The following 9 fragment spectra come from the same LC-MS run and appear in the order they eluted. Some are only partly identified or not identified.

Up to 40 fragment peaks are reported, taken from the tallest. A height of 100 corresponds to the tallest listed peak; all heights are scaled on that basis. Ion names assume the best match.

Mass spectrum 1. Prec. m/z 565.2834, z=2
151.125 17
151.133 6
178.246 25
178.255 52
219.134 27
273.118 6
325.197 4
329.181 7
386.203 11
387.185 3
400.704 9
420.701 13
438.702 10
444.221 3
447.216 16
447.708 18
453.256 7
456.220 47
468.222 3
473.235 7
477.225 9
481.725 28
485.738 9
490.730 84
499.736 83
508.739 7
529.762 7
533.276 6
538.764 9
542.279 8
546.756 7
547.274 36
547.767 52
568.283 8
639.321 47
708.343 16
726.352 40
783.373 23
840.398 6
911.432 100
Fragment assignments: y2 (219.134); y10^2+ (529.762); b3 (325.197); b4 (453.256); b5 (568.283); b6 (639.321); b7 (726.352); b8 (783.373); b9 (911.432); b9^2+ (456.220); b10^2+ (499.736); y3-H2O (329.181); y4-H2O (386.203); y4-NH3 (387.185); y5-H2O (473.235); b7-H2O (708.343); b9-H2O^2+ (447.216); b9-NH3^2+ (447.708); b10-H2O^2+ (490.730); int. SGQ (273.118)
Putative IDs:
1. APRQDASGQSL (very strong)

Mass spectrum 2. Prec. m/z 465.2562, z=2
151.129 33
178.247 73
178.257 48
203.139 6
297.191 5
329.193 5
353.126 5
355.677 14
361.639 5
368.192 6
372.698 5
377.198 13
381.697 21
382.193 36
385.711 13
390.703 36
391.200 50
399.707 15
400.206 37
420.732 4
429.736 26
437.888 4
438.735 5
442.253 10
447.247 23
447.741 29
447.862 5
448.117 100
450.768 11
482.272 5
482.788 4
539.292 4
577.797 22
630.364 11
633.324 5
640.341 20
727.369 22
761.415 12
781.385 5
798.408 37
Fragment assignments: y2 (203.139); y7 (633.324); y8 (761.415); y9^2+ (429.736); b3 (297.191); b5 (482.272); b6 (539.292); b7 (640.341); b8 (727.369); b9 (798.408); b9^2+ (399.707); y8-NH3^2+ (372.698); y9-H2O^2+ (420.732); b8-NH3^2+ (355.677); b9-NH3 (781.385); b9-H2O^2+ (390.703)
Putative IDs:
1. APKANGTSAL (very strong)

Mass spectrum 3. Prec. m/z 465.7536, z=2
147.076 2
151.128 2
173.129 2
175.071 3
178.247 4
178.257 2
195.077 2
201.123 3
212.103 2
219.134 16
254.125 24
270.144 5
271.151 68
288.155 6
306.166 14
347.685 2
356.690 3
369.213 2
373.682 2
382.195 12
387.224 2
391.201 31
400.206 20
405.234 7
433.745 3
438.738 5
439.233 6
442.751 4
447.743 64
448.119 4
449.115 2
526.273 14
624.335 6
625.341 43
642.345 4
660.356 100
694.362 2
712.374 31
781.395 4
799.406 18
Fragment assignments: y2 (219.134); y3 (306.166); y4 (405.234); y7 (660.356); b2 (271.151); b5 (526.273); b6 (625.341); b7 (712.374); b7^2+ (356.690); b8 (799.406); b8^2+ (400.206); y2-H2O (201.123); y3-H2O (288.155); y4-H2O (387.224); y7-H2O (642.345); b2-NH3 (254.125); b7-H2O (694.362); b7-H2O^2+ (347.685); b8-H2O (781.395); b8-H2O^2+ (391.201); int. SS-CO (147.076); int. SS (175.071)
Putative IDs:
1. NRPGTVSSL (very strong)

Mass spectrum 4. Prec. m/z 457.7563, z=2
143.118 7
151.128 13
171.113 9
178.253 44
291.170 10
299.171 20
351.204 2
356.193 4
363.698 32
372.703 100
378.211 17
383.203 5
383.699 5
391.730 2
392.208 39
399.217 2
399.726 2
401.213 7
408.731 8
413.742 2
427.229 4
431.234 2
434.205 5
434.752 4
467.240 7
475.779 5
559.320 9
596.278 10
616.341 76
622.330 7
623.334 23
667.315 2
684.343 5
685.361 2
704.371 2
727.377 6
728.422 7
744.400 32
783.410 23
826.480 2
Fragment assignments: y5 (559.320); y6 (616.341); y7 (744.400); y7^2+ (372.703); b2 (171.113); b3 (299.171); b4 (356.193); b7 (684.343); b8 (783.410); b8^2+ (392.208); y7-NH3 (727.377); y7-H2O^2+ (363.698); b7-NH3 (667.315); b8-H2O^2+ (383.203); b8-NH3^2+ (383.699); a2 (143.118)
Putative IDs:
1. AVQGGRDVL (very strong)

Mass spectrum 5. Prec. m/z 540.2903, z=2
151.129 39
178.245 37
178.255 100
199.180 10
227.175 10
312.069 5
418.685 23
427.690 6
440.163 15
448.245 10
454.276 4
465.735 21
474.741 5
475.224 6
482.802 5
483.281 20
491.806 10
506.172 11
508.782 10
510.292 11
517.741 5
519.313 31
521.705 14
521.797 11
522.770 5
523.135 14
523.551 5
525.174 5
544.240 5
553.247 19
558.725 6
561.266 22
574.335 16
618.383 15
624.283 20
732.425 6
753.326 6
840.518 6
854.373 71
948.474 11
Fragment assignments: y5 (519.313); y6 (618.383); y7 (732.425); y8^2+ (448.245); b5 (561.266); b9 (948.474); b9^2+ (474.741); b5-NH3 (544.240); b9-H2O^2+ (465.735)
Putative IDs:
1. SPYNVSKTAL (very strong)

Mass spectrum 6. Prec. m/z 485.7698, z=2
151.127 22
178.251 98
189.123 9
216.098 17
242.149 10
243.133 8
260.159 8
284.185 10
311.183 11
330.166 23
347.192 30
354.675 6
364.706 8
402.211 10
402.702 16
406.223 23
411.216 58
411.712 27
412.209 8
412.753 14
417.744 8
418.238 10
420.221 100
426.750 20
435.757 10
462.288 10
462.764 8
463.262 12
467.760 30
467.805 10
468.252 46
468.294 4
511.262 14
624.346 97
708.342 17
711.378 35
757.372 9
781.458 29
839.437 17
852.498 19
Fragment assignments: y2 (260.159); y3 (347.192); b3 (311.183); b5 (511.262); b6 (624.346); b7 (711.378); b8 (839.437); b8^2+ (420.221); y2-H2O (242.149); y2-NH3 (243.133); y3-NH3 (330.166); b8-H2O^2+ (411.216); b8-NH3^2+ (411.712); int. SQ (216.098)
Putative IDs:
1. GPREALSQL (very strong)

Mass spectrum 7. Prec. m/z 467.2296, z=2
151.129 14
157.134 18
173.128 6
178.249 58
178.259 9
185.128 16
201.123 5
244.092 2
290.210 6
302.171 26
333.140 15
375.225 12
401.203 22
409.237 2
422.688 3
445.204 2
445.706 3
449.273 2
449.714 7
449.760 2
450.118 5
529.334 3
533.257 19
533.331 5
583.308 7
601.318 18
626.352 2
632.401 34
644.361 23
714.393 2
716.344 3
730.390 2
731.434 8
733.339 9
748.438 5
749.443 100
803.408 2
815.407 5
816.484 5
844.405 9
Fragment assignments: y3 (333.140); y5 (533.257); y7 (733.339); b2 (201.123); b4 (401.203); b6 (601.318); b7 (716.344); b8 (844.405); b6-H2O (583.308); a2 (173.128)
Putative IDs:
1. SLAESLDQA (very strong)

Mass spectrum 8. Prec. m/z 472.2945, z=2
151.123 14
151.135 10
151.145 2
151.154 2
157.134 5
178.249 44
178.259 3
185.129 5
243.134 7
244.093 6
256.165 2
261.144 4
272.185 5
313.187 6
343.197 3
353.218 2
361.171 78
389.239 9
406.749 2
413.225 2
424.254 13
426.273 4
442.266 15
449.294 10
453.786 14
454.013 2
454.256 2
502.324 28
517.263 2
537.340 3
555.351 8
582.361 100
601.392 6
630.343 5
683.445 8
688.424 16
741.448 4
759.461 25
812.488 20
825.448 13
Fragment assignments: y2 (261.144); y3 (389.239); y4 (502.324); y5 (601.392); y6 (688.424); y7 (759.461); b2 (185.129); b3 (256.165); b4 (343.197); b5 (442.266); b6 (555.351); b7 (683.445); b8 (812.488); b8^2+ (406.749); y2-H2O (243.134); y7-H2O (741.448); b5-H2O (424.254); b6-H2O (537.340); a2 (157.134)
Putative IDs:
1. ALASVIKEL (very strong)

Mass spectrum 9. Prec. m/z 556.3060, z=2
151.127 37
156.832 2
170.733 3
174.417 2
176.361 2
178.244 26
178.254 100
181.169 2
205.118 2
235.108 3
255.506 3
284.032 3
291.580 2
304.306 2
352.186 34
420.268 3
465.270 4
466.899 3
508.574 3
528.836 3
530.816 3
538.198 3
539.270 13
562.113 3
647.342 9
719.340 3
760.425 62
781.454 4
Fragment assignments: y2 (205.118); y3 (352.186); y4 (465.270); b5 (647.342); b6 (760.425)
Putative IDs:
1. YLQELIFSV (moderate)
2. YLLQEIYGI (very weak)
The fragments do not clearly separate these candidates.

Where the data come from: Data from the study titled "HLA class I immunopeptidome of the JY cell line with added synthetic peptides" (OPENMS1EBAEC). organism=Homo sapiens. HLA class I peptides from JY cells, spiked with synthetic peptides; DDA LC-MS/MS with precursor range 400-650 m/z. No digest: the peptides were measured without adding a protease. Precursor fragmentation: CID.